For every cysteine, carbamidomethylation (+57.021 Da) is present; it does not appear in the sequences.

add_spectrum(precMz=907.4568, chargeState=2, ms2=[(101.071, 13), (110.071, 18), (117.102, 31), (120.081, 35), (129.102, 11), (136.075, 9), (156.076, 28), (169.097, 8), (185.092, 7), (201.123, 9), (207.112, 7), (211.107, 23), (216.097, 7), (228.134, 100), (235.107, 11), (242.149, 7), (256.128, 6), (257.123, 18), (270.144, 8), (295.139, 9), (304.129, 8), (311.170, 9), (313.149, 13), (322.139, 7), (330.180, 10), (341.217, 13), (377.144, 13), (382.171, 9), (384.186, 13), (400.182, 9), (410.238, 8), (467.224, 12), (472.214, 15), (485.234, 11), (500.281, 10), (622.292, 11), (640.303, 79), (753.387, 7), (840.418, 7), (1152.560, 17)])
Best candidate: VQLSFSPSQSLPASQTH (prob. 99%)
Monoisotopic mass: 1812.9006 Da | Precursor error: -0.9 ppm | Cleavages seen: 9 of 16 | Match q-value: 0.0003 | Precursor neutral mass: 1812.899 Da | Residues the ladder does not order: V1-Q2, S4-S6, P7-Q9, P12-A13, S14-Q15
Annotation: 156.076 y1; 257.123 y2; 472.214 y4; 640.303 y6; 753.387 y7; 840.418 y8; 1152.560 y11; 228.134 b2; 341.217 b3; 622.292 y6-H2O; 211.107 b2-NH3; 410.238 b4-H2O; 169.097 internal PA; 185.092 internal SP; 201.123 internal LS; 207.112 internal SF-CO; 216.097 internal SQ; 235.107 internal SF; 242.149 internal QL; 256.128 internal PAS; 295.139 internal PSQ-H2O; 304.129 internal SFS-H2O; 313.149 internal PSQ; 322.139 internal SFS; 384.186 internal PASQ; 400.182 internal SPSQ; 485.234 internal PASQT; 101.071 imm. Q; 110.071 imm. H; 120.081 imm. F

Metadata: Organism: Rattus norvegicus. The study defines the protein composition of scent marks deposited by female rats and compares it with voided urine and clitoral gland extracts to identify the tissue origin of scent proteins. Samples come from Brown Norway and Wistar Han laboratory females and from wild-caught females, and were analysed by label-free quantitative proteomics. Sample details: method: nanoLC-MS/MS, data-dependent acquisition, label-free. Protease: trypsin.